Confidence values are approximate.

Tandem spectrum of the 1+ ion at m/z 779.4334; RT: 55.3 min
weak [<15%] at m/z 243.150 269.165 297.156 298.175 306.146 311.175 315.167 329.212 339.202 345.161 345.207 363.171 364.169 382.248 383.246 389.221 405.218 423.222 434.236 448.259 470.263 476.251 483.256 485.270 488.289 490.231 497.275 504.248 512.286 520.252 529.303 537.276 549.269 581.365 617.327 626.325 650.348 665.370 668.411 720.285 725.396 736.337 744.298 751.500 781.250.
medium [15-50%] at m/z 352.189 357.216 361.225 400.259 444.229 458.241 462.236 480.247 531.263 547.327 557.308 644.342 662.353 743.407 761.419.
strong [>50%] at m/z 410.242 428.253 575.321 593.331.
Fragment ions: 352.19 (y(3)), 423.22 (y(4)), 480.25 (y(5)), 593.33 (y(6)), 357.22 (b(4)), 428.25 (b(5)), 575.32 (b(6)), 662.35 (b(7)), 405.22 (y(4)-H2O), 462.24 (y(5)-H2O), 339.20 (b(4)-H2O), 410.24 (b(5)-H2O), 557.31 (b(6)-H2O), 644.34 (b(7)-H2O), 400.26 (a(5)), 547.33 (a(6)), 761.42 (p-H2O), 306.15 (internal-AFS), 363.17 (internal-GAFS), 389.22 (internal-IGAF), 364.17 (internal-GAFS isotope)
Top candidate: SVIGAFSV 95%
Elemental formula: C36H58N8O11
Theoretical neutral mass: 778.4225 Da
Matched intensity: 66%

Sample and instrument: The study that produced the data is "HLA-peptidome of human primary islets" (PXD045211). Biological source: Homo sapiens. Digestion protocol: none (no protease). Which instrument? timsTOF SCP.